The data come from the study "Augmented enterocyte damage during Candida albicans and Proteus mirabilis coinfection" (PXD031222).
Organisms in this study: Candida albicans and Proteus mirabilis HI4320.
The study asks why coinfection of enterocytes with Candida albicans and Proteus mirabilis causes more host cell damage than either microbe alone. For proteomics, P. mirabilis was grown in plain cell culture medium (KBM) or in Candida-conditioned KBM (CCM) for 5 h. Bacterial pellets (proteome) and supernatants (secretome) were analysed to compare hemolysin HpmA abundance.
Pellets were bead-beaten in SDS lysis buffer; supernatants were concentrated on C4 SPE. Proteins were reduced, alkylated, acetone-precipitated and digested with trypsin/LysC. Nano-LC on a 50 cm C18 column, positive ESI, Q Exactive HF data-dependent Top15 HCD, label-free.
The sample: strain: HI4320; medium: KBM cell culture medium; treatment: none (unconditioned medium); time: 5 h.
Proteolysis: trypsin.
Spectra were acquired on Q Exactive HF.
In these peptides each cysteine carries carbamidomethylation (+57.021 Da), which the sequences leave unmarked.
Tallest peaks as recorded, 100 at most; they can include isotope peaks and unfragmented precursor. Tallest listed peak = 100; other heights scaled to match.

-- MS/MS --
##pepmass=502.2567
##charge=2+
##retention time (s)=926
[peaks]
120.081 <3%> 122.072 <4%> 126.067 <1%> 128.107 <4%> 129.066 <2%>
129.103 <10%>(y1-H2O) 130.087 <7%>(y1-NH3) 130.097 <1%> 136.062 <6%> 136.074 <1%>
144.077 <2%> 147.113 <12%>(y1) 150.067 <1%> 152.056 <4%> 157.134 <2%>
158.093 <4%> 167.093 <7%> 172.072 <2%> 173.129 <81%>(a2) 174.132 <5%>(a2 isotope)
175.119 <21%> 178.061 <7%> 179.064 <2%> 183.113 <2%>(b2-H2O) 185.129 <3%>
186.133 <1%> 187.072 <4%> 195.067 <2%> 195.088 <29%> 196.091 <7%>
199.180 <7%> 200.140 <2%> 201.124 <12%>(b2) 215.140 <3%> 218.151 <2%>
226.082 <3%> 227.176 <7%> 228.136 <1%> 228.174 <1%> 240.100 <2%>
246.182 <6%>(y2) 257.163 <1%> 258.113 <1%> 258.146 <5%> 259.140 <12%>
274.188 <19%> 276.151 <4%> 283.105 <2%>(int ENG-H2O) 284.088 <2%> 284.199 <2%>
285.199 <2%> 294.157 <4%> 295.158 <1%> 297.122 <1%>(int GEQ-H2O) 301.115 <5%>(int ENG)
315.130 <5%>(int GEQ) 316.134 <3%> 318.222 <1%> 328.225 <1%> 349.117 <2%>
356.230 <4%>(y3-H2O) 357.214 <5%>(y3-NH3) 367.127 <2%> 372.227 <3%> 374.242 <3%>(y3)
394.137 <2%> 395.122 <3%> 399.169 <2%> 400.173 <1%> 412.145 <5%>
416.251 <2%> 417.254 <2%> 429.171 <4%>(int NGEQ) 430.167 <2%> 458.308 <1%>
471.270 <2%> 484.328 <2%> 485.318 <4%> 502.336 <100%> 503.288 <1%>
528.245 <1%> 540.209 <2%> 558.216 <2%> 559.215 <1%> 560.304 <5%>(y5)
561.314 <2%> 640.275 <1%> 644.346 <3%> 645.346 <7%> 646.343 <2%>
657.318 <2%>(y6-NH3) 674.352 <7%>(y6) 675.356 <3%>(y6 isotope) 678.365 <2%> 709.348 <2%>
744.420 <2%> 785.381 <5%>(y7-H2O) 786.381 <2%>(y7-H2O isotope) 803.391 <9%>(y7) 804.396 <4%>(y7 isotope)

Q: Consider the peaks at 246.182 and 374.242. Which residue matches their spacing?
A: The gap is 128.060, which matches glutamine (Q), residue mass 128.059.

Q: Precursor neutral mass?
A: 1002.499 Da, where the mass equals 2 times (m/z − 1.00728).

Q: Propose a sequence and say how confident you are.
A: SLENGEQVK
Reliability: 99%

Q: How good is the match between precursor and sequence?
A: m/z calculated: 502.2564. Resulting error: +0.7 ppm.

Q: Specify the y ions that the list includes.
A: y1, y2, y3, y5, y6 and y7.

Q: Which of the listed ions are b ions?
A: b2.